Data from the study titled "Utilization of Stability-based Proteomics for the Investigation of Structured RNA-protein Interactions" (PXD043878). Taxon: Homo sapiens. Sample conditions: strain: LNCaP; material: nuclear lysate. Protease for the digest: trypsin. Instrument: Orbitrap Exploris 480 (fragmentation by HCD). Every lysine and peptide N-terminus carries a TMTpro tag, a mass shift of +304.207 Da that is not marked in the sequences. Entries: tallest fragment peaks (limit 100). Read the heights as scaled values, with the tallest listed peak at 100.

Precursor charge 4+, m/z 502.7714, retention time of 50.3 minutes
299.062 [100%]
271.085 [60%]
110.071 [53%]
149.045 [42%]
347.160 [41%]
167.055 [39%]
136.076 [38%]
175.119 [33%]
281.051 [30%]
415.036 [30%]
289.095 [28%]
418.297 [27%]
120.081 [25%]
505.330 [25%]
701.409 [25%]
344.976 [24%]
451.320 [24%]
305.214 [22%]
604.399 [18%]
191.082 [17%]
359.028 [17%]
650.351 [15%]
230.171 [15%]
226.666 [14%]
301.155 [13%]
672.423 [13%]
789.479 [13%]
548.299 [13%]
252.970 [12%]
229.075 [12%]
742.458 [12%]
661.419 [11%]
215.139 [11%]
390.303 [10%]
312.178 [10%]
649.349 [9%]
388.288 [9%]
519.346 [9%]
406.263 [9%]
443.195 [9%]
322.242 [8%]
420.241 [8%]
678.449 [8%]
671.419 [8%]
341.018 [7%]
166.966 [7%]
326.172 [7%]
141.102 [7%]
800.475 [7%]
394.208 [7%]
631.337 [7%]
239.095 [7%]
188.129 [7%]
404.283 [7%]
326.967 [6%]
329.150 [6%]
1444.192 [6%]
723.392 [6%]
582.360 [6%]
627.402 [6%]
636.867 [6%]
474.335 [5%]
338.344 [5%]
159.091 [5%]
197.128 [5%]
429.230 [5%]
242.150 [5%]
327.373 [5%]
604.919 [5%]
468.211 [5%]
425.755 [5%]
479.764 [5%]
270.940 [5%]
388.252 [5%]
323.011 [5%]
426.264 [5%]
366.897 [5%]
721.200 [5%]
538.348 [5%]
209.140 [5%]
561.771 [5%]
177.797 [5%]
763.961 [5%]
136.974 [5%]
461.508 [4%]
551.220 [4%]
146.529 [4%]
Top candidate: ITEYMEHVYLIHR
Match probability: 0.99
Mods: only the fixed ones
Chemical formula: C86[13C]7H143N21[15N]2O24S
Precursor error: -0.4 ppm
Matched intensity: 20%
Neutral mass: 2007.056 Da
Stretches of unproven order: E3-H7
Annotated peaks:
mz,ion
110.071,immonium H
136.076,immonium Y
175.119,y1
305.214,tag ion
312.178,y2
390.303,a1
418.297,b1
519.346,b2
538.348,y4
701.409,y5
800.475,y6